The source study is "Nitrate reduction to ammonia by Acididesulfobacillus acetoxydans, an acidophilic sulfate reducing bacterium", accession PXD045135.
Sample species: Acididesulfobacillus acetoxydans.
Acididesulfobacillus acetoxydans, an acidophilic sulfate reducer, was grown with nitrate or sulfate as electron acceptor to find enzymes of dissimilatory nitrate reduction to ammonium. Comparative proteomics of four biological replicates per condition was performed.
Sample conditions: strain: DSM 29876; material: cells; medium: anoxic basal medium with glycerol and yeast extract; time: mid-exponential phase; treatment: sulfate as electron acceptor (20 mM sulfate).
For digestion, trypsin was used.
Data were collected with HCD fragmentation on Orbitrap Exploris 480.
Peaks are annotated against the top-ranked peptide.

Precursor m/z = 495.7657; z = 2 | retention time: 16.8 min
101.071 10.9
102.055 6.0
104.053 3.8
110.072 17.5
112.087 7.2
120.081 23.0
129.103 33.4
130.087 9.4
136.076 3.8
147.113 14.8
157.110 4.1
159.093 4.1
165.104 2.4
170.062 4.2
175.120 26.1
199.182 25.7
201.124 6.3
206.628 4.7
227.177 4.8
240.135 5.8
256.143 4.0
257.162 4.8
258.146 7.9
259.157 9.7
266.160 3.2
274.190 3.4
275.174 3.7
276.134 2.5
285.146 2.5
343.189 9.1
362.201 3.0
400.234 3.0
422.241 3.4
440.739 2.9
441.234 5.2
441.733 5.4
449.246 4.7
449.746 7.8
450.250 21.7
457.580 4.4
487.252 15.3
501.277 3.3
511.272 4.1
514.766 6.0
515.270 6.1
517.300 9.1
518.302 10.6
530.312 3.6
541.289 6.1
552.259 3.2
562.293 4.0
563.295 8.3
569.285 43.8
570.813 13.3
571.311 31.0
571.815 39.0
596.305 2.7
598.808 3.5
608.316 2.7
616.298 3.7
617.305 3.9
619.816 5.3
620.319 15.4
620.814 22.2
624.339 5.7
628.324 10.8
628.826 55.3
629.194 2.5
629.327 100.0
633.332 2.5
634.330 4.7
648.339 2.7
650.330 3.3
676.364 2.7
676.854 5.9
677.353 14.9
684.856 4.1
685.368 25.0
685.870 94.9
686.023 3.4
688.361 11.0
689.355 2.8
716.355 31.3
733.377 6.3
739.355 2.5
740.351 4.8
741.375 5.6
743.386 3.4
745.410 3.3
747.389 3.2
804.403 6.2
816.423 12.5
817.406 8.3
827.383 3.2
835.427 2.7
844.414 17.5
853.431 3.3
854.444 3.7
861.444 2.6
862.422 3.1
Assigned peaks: b4+ 569.285, y1-H2O+ 129.103, b5+ 716.355, immonium F 120.081, b6+ 844.414, p-NH3++ 487.252, y1+ 147.113, a6+ 816.423, a5+ 688.361, immonium Q 101.071, y1-NH3+ 130.087, b2+ 343.189, y2-NH3+ 258.146, immonium R-NH3 112.087, a4+ 541.289, immonium E 102.055, y2-H2O+ 257.162, immonium W 159.093, y2+ 275.174, y3+ 422.241, b6-NH3+ 827.383, b4-NH3+ 552.259, y5+ 648.339, b4++ 285.146
Best candidate: RWPEFQK
Est. probability: 0.90
Not ruled out: none close
Modifications: none; Molecular formula: C47H67N13O11; Calculated monoisotopic mass: 989.5083 Da; Matched intensity: 27%; Bond coverage: 4 of 6; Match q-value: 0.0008; Taxon: Acididesulfobacillus acetoxydans; Measured neutral mass: 989.517 Da; Order not shown by the fragments: R1-W2, P3-E4